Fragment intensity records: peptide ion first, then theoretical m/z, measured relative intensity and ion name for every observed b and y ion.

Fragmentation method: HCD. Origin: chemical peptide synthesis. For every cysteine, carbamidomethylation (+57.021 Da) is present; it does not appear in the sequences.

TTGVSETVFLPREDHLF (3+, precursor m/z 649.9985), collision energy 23
166.086; I=4 y1
203.103; I=38 b2
260.124; I=9 b3
279.170; I=3 y2
359.193; I=14 b4
416.229; I=1 y3
446.225; I=2 b5
457.230; I=2 y7(2+)
513.772; I=2 y8(2+)
531.256; I=1 y4
575.267; I=1 b6
587.306; I=4 y9(2+)
636.840; I=4 y10(2+)
687.364; I=11 y11(2+)
751.886; I=11 y12(2+)
766.883; I=1 b14(2+)
775.383; I=1 b8
795.402; I=74 y13(2+)
835.413; I=2 b15(2+)
844.936; I=10 y14(2+)
873.446; I=100 y15(2+)
891.955; I=1 b16(2+)
913.453; I=7 y7
923.970; I=4 y16(2+)
1026.537; I=2 y8
1173.605; I=4 y9
1272.674; I=1 y10
1373.721; I=1 y11

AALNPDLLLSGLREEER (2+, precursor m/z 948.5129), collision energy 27
143.081; I=2 b2
175.119; I=26 y1
256.166; I=5 b3
304.162; I=45 y2
370.208; I=8 b4
433.204; I=9 y3
562.247; I=3 y4
582.288; I=7 b6
601.330; I=4 y10(2+)
657.872; I=100 y11(2+)
695.372; I=3 b7
763.912; I=17 y13(2+)
808.456; I=3 b8
820.934; I=6 y14(2+)
877.476; I=6 y15(2+)
975.485; I=3 y8
1088.569; I=4 y9
1201.654; I=2 y10
1314.738; I=6 y11
1334.779; I=3 b13
1463.822; I=3 b14
1526.817; I=4 y13
1592.864; I=19 b15
1721.907; I=10 b16

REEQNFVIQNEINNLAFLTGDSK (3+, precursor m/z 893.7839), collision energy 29
147.113; I=3 y1
234.145; I=21 y2
286.151; I=2 b2
329.151; I=4 b5(2+)
349.172; I=4 y3
402.685; I=18 b6(2+)
406.193; I=30 y4
415.194; I=3 b3
452.220; I=11 b7(2+)
507.241; I=47 y5
508.762; I=4 b8(2+)
543.252; I=8 b4
572.791; I=4 b9(2+)
620.325; I=36 y6
629.812; I=9 b10(2+)
657.295; I=31 b5
694.334; I=37 b11(2+)
750.876; I=2 b12(2+)
767.393; I=51 y7
768.389; I=25 y14(2+)
804.363; I=46 b6
807.897; I=4 b13(2+)
838.430; I=69 y8
864.919; I=6 b14(2+)
903.432; I=100 b7
921.461; I=11 b15(2+)
951.515; I=20 y9
1016.516; I=71 b8
1065.557; I=20 y10
1144.575; I=28 b9
1179.600; I=51 y11
1258.617; I=9 b10
1292.684; I=21 y12
1387.660; I=14 b11
1421.727; I=7 y13
1500.744; I=8 b12
1535.770; I=9 y14
1663.829; I=3 y15

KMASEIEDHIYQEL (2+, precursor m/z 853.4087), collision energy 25
132.102; I=4 y1
260.143; I=5 b2
261.145; I=4 y2
331.180; I=5 b3
389.203; I=15 y3
418.212; I=2 b4
521.237; I=16 b9(2+)
547.254; I=6 b5
552.266; I=16 y4
577.779; I=14 b10(2+)
659.311; I=19 b11(2+)
660.339; I=9 b6
665.350; I=3 y5
723.340; I=71 b12(2+)
723.841; I=34 y12(2+)
787.861; I=100 b13(2+)
789.361; I=7 y13(2+)
789.381; I=7 b7
802.409; I=7 y6
904.408; I=9 b8
917.436; I=6 y7
1041.467; I=13 b9
1046.479; I=7 y8
1154.551; I=27 b10
1159.563; I=5 y9
1288.606; I=1 y10
1317.614; I=15 b11
1375.638; I=3 y11
1445.673; I=1 b12
1446.675; I=6 y12
1577.715; I=1 y13

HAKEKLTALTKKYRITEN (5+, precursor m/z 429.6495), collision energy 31
133.061; I=36 y1
209.103; I=33 b2
233.624; I=3 b4(2+)
293.840; I=2 b8(3+)
297.672; I=52 b5(2+)
331.534; I=1 b9(3+)
337.198; I=8 b3
354.214; I=53 b6(2+)
365.217; I=3 b10(3+)
404.737; I=23 b7(2+)
407.915; I=1 b11(3+)
440.256; I=72 b8(2+)
450.614; I=17 b12(3+)
466.241; I=7 b4
496.798; I=100 b9(2+)
504.968; I=2 b13(3+)
526.298; I=1 y8(2+)
547.322; I=16 b10(2+)
557.002; I=7 b14(3+)
576.822; I=2 y9(2+)
594.336; I=10 b5
594.696; I=2 b15(3+)
611.369; I=8 b11(2+)
628.379; I=6 b16(3+)
671.393; I=5 b17(3+)
707.420; I=3 b6
808.468; I=2 b7
891.541; I=2 b15(2+)
992.589; I=2 b9

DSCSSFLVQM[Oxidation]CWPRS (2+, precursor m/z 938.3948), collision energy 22
262.151; I=2 y2
359.204; I=100 y3
363.097; I=8 b3
537.161; I=7 b5
545.283; I=20 y4
684.229; I=10 b6
705.314; I=18 y5
797.313; I=30 b7
837.365; I=13 y13(2+)
852.349; I=28 y6
880.881; I=3 y14(2+)
885.873; I=6 b14(2+)
896.382; I=41 b8
980.408; I=91 y7
1024.440; I=9 b9
1079.476; I=46 y8
1171.476; I=8 b10
1192.560; I=31 y9
1331.506; I=6 b11
1339.629; I=14 y10
1426.661; I=15 y11
1517.586; I=24 b12

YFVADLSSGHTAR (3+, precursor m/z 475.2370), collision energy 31
175.119; I=26 y1
242.635; I=4 y4(2+)
246.156; I=10 y2
271.146; I=5 y5(2+)
311.139; I=65 b2
314.662; I=7 y6(2+)
347.204; I=30 y3
358.178; I=29 y7(2+)
410.207; I=4 b3
414.720; I=40 y8(2+)
472.233; I=44 y9(2+)
484.263; I=13 y4
507.752; I=72 y10(2+)
541.284; I=35 y5
557.286; I=44 y11(2+)
628.316; I=58 y6
630.820; I=7 y12(2+)
715.348; I=100 y7
828.432; I=26 y8
943.459; I=33 y9
1014.496; I=26 y10

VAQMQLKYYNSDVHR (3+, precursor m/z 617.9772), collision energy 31
171.113; I=58 b2
175.119; I=34 y1
206.127; I=7 y3(2+)
299.171; I=56 b3
307.156; I=8 y5(2+)
312.178; I=21 y2
364.178; I=4 y6(2+)
411.246; I=37 y3
430.212; I=11 b4
445.709; I=7 y7(2+)
526.273; I=21 y4
527.241; I=5 y8(2+)
558.270; I=4 b5
591.289; I=36 y9(2+)
613.305; I=48 y5
647.831; I=34 y10(2+)
671.354; I=6 b6
711.860; I=33 y11(2+)
727.348; I=58 y6
777.380; I=100 y12(2+)
799.449; I=3 b7
841.409; I=65 y13(2+)
876.928; I=98 y14(2+)
890.411; I=51 y7
962.513; I=11 b8
1053.475; I=59 y8
1181.570; I=22 y9
1294.654; I=11 y10
1422.712; I=5 y11

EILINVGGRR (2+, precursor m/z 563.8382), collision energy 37
175.119; I=50 y1
243.134; I=100 b2
272.669; I=4 y5(2+)
329.691; I=10 y6(2+)
331.220; I=2 y2
356.218; I=37 b3
386.233; I=22 y7(2+)
388.242; I=4 y3
442.775; I=45 y8(2+)
445.263; I=20 y4
469.302; I=3 b4
499.317; I=26 y9(2+)
544.331; I=12 y5
583.345; I=1 b5
658.374; I=35 y6
682.413; I=2 b6
739.435; I=1 b7
771.458; I=20 y7
884.542; I=14 y8
952.557; I=8 b9